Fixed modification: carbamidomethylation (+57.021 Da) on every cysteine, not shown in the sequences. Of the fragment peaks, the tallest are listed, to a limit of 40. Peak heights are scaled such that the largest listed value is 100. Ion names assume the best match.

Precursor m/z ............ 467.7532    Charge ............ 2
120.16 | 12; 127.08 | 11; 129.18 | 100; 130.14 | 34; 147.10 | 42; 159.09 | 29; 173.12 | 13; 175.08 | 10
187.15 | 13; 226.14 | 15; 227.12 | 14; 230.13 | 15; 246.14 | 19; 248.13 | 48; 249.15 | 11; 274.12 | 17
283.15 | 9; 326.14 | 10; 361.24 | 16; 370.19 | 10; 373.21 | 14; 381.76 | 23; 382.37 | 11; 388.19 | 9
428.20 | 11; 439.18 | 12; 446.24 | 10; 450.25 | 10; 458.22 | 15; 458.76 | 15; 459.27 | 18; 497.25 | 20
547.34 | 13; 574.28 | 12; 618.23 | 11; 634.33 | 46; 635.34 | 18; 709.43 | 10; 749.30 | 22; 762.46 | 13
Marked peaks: y(1)-H2O 129.18 | y(1) 147.10 | immonium W 159.09 | b(2) 173.12 | y(2)-H2O 230.13 | y(2) 248.13 | y(4)++ 274.12 | b(3)-H2O 283.15 | y(3) 361.24 | b(4)-H2O 370.19 | y(6)++ 381.76 | b(4) 388.19 | precursor-H2O++ 458.76 | y(4) 547.34 | b(5) 574.28 | y(5) 634.33 | y(5) isotope 635.34 | y(6) 762.46
Peptide call: GDKSWITK
Assignment confidence: confident
Not ruled out: none in contention
Intensity explained: 59%
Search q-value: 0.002
Organism: Homo sapiens
Stretches of unproven order: G1-D2

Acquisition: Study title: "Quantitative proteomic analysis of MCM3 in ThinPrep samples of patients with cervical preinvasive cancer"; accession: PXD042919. The sample was sourced from Homo sapiens. Sample conditions: material: cervical cytology cells (ThinPrep liquid-based sample); method: Orbitrap Fusion Lumos, DDA. Proteins were proteolysed with trypsin. Fragment masses are of low resolution, good to about 0.5 m/z.